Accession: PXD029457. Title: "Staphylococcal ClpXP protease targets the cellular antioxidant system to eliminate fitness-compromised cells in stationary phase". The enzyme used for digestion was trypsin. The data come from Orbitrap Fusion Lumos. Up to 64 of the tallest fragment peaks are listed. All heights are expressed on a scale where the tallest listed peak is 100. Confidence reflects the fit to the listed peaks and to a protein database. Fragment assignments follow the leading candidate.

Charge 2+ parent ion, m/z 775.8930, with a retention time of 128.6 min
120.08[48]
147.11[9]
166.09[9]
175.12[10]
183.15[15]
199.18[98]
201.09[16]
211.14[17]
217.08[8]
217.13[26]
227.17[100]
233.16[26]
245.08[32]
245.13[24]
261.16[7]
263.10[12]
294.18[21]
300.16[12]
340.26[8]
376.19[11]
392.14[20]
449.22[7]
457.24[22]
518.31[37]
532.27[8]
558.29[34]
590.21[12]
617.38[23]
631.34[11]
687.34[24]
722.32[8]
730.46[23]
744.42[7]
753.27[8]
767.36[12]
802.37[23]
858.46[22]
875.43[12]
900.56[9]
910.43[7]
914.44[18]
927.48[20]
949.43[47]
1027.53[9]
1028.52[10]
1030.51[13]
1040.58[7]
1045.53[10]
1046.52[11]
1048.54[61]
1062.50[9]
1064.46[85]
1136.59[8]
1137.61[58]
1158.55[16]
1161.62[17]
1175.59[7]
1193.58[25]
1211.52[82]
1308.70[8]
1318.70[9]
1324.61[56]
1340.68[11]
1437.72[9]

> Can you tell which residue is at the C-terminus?
Lysine, i.e. K.

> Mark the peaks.
147.11 -> y1, 294.18 -> y2, 457.24 -> y3, 558.29 -> y4, 687.34 -> y5, 802.37 -> y6, 949.43 -> y7, 1064.46 -> y8, 1211.52 -> y9, 1324.61 -> y10, 227.17 -> b2, 340.26 -> b3, 199.18 -> a2, 233.16 -> internal LF-CO, 261.16 -> internal LF, 263.10 -> internal FD, 376.19 -> internal LFD, 120.08 -> Imm-F

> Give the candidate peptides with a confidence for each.
LLLFDFDETYFK, 99%
Looks chimeric with: DEFIWNLVDEIR [z=2] - 175.12 -> y1, 245.08 -> b2, 392.14 -> b3, 532.27 -> y4, 631.34 -> y5, 744.42 -> y6, 858.46 -> y7